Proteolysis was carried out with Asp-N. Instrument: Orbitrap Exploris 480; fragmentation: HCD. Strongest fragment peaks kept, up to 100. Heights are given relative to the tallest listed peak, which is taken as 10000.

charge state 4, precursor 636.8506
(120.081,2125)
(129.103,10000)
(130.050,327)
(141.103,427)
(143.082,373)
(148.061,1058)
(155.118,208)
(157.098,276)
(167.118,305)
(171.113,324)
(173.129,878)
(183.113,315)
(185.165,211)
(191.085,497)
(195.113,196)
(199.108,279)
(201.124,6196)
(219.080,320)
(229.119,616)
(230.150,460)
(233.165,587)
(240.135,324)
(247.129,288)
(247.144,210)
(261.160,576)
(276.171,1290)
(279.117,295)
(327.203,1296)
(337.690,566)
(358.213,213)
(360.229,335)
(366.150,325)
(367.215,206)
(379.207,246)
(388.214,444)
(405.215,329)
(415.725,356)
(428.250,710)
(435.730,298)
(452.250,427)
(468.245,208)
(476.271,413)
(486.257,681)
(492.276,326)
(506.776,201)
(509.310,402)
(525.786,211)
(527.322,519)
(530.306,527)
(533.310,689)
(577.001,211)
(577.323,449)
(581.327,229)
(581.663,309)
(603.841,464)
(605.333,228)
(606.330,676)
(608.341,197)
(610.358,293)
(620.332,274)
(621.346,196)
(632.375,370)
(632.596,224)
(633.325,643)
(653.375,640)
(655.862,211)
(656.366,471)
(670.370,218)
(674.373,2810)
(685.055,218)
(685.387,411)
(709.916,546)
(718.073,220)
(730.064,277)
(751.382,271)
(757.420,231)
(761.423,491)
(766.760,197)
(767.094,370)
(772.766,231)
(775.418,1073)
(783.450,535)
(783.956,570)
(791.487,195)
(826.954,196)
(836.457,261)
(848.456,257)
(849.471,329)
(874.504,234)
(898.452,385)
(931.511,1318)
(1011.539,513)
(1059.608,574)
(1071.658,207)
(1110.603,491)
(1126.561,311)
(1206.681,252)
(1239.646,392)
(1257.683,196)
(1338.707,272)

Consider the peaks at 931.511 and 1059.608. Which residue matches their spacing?
A residue mass of 128.095, that of lysine (K), matches the observed gap of 128.097.

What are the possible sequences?
DIKEFKSMFIVFKGVTPTKTVE
How sure: almost certain
Runners-up: none

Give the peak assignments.
120.081 -> imm. F | 129.103 -> internal-GV-28 | 130.050 -> y1-18 | 148.061 -> y1 | 157.098 -> internal-GV | 171.113 -> internal-TP-28 | 191.085 -> internal-SM-28 | 199.108 -> internal-TP | 201.124 -> a2 | 219.080 -> internal-SM | 229.119 -> b2 | 230.150 -> internal-TK | 233.165 -> internal-FI-28 | 247.129 -> y2 | 247.144 -> internal-VF | 261.160 -> internal-FI | 276.171 -> internal-FK | 279.117 -> internal-MF | 327.203 -> internal-PTK | 337.690 -> y6(2+) | 360.229 -> internal-FIV | 366.150 -> internal-SMF | 379.207 -> y7-18(2+) | 388.214 -> y7(2+) | 405.215 -> internal-KEF | 415.725 -> b7-18(2+) | 428.250 -> internal-TPTK | 468.245 -> b4-18 | 476.271 -> y4 | 486.257 -> b4 | 527.322 -> internal-PTKTV | 530.306 -> y10(2+) | 533.310 -> internal-KEFK | 577.323 -> y5 | 603.841 -> y11(2+) | 605.333 -> a5 | 620.332 -> b10(2+) | 632.596 -> precursor-17(4+) | 633.325 -> b5 | 653.375 -> y12(2+) | 656.366 -> y6-18 | 674.373 -> y6 | 709.916 -> y13(2+) | 730.064 -> y19(3+) | 761.423 -> b6 | 766.760 -> b20(3+) | 767.094 -> b20(3+)+i | 772.766 -> y20(3+) | 775.418 -> y7 | 783.450 -> y14(2+) | 783.956 -> y14(2+)+i | 826.954 -> b14-18(2+) | 848.456 -> b7 | 931.511 -> y9 | 1059.608 -> y10 | 1126.561 -> b9 | 1206.681 -> y11 | 1239.646 -> b10 | 1338.707 -> b11